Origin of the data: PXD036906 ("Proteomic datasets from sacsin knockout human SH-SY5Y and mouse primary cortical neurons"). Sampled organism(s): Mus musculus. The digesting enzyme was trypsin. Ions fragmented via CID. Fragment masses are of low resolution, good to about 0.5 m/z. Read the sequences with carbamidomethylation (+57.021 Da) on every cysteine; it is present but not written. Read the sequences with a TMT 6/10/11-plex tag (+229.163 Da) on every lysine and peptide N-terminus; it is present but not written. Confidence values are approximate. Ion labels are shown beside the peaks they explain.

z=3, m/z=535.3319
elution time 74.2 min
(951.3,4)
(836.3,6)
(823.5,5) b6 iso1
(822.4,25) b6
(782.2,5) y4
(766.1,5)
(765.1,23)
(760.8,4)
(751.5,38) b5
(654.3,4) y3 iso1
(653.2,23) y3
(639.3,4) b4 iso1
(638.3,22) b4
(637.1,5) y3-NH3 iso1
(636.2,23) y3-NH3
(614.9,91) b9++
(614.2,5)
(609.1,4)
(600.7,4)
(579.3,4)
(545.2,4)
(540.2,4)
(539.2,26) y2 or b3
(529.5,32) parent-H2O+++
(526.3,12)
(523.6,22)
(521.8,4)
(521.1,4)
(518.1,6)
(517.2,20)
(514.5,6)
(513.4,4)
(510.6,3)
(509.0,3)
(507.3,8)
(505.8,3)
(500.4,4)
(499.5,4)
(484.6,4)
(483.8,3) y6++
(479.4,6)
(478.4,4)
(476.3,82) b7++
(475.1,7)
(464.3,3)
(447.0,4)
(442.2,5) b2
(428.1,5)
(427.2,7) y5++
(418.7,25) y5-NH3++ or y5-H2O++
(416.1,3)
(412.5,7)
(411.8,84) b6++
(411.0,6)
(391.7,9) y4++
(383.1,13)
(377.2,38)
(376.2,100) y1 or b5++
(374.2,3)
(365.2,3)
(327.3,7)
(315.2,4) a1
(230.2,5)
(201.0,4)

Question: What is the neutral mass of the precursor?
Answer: That works out to 1602.974 Da: (m/z − 1.00728) × 3.

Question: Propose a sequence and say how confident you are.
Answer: LVPVLAENYK 99%

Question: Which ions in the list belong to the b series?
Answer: b2, b4, b5, b6, b7 and b9.

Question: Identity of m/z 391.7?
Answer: m/z 391.7 = y4++; the last 4 residues (ENYK), charge 2+.